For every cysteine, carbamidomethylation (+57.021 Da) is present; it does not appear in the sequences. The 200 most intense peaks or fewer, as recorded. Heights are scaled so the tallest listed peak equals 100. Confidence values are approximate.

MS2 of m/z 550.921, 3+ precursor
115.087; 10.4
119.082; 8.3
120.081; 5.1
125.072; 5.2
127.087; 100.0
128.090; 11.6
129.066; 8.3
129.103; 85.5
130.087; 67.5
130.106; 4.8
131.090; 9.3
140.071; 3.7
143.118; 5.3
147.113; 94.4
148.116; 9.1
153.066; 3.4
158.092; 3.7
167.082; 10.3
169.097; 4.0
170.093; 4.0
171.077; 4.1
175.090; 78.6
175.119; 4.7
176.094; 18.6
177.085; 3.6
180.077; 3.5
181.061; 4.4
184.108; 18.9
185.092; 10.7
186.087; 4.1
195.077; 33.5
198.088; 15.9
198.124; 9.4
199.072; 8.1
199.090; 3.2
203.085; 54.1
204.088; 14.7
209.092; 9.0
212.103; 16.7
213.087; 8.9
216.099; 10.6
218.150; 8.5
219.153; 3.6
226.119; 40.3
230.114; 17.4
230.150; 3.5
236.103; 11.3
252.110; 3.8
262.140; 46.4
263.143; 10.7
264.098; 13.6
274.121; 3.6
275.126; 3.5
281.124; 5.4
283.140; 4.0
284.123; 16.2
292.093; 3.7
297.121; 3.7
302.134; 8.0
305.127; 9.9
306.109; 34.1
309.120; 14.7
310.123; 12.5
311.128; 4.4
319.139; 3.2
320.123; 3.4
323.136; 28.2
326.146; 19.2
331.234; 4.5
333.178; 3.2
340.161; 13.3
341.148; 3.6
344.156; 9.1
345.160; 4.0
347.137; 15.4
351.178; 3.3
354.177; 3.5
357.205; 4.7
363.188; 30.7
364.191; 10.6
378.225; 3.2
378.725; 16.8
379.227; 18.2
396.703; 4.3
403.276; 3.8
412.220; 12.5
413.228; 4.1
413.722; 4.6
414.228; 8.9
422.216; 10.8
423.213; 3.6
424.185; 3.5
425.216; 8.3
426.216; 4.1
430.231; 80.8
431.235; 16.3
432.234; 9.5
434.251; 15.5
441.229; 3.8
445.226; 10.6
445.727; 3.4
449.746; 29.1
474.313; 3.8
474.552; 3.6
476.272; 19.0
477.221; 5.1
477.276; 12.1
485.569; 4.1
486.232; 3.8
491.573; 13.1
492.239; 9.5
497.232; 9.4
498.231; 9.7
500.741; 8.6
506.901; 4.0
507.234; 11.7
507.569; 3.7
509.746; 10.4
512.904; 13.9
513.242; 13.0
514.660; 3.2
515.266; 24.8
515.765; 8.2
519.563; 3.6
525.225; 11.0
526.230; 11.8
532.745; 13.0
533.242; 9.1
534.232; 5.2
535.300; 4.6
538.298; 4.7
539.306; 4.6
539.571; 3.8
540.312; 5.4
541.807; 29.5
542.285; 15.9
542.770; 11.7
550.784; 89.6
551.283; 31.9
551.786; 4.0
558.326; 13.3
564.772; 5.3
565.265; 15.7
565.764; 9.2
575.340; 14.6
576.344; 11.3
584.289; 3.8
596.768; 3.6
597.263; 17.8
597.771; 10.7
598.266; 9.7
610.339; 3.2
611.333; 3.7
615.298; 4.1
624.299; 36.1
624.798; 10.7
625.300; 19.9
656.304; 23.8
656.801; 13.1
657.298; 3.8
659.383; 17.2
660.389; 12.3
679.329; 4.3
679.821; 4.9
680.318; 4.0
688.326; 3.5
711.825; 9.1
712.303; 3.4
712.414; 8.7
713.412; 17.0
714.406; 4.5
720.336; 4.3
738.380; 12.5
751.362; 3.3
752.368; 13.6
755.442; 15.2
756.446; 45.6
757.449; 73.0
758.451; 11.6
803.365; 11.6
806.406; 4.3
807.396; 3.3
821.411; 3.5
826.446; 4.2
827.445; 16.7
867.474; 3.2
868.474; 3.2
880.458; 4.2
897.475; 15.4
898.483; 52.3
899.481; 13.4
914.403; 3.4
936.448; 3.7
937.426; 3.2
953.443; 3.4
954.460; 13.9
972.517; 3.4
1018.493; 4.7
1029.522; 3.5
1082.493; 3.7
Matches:
1. NPQTQEM[Oxidation]M[Oxidation]TKPADK	99%
Mods: oxidation on M7 and oxidation on M8
Backbone bonds with an ion: 11 of 13
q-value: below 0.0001
Protein: Histone family protein DNA-binding protein (Pden_0405, A1AZ25)
Position in protein: 70-83
Precursor neutral mass: 1649.741 Da
Explained peaks:
147.113 y1
262.140 y2
333.178 y3
430.231 y4
558.326 y5
806.406 y7
953.443 y8
477.221 y8^2
1082.493 y9
656.304 y11^2
720.336 y12^2
512.904 y13^3
212.103 b2
340.161 b3
129.103 y1-H2O
130.087 y1-NH3
412.220 y4-H2O
540.312 y5-H2O
445.226 y8-CH4SO^2
1018.493 y9-CH4SO
532.745 y9-H2O^2
596.768 y10-H2O^2
597.263 y10-NH3^2
624.299 y11-CH4SO^2
688.326 y12-CH4SO^2
195.077 b2-NH3
323.136 b3-NH3
424.185 b4-NH3
184.108 a2
284.123 int(PAD)
130.106 y1-H2O iso1
131.090 y1-NH3 iso1
148.116 y1 iso1
263.143 y2 iso1
431.235 y4 iso1
432.234 y4 iso2
445.727 y8-CH4SO^2 iso1
513.242 y13^3 iso1
533.242 y9-H2O^2 iso1
597.771 y10-NH3^2 iso1
624.798 y11-CH4SO^2 iso1
656.801 y11^2 iso1
657.298 y11^2 iso2
Looks chimeric with: AMANHVLTDK (2+, m/z 550.28): b2 203.085, b3 274.121, y3 363.188, y4 476.272, b5 525.225, y5 575.340, y7 826.446, y8 897.475

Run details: The biological source of the sample is Paracoccus denitrificans PD1222. Enzymatic digestion was performed using trypsin. Data acquired on Q Exactive.